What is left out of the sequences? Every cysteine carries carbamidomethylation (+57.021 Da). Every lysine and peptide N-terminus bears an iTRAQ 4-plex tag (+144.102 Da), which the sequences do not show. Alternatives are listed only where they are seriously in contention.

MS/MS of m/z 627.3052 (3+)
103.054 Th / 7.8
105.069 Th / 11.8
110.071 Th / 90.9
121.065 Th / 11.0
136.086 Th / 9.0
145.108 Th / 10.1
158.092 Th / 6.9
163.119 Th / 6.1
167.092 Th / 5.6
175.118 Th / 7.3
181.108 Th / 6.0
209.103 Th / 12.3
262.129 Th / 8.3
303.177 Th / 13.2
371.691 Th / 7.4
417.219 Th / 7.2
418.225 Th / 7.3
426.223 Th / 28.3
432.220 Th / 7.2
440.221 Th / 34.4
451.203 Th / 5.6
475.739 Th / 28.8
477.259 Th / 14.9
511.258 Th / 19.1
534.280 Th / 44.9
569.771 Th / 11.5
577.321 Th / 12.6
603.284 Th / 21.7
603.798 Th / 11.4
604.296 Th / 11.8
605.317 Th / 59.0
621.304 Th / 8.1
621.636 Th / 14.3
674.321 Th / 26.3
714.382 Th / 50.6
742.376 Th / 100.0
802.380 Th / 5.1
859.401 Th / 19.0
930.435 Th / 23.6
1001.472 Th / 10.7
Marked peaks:
175.118	y_1 +R
303.177	y_3 +AG
432.220	y_4 +E
603.284	y_6 +GN
674.321	y_7 +A
802.380	y_8 +Q
859.401	y_9 +G
930.435	y_10 +A
1001.472	y_11 +A
569.771	y_12(2+) +H
477.259	b_3 +FGQ
534.280	b_4 +G
605.317	b_5 +A
742.376	b_6 +H
371.691	b_6(2+)
440.221	b_7(2+) +H
475.739	b_8(2+) +A
511.258	b_9(2+) +A
603.798	b_11(2+) +GQ
158.092	y_1-NH3
577.321	a_5
714.382	a_6
621.304	prec-H2O(3+)
621.636	prec-NH3(3+)
181.108	int(AH-CO)
209.103	int(AH)
110.071	imm(H)
145.108	tag ion
604.296	b_11(2+) iso1
Call: FGQGAHHAAGQAGNEAGR [99%]
Mods: only the fixed ones
Theoretical neutral mass: 1878.8955 Da
Precursor error: -0.9 ppm
Share of listed intensity explained: 86%
Observed mass: 1878.894 Da
Stretches of unproven order: F1-Q3, G13-N14, A16-G17

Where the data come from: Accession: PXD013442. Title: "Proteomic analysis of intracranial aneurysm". The specimen is from Homo sapiens. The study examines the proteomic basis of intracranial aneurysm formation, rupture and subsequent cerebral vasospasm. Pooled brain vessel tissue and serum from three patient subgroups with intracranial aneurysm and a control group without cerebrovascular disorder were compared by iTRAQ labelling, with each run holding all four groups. The sample: material: brain vessel tissue; groups in itraq mix: control and three intracranial aneurysm subgroups (pooled). Protein digestion was performed with trypsin. The fragmentation method was HCD, and the measurements were made on LTQ Orbitrap.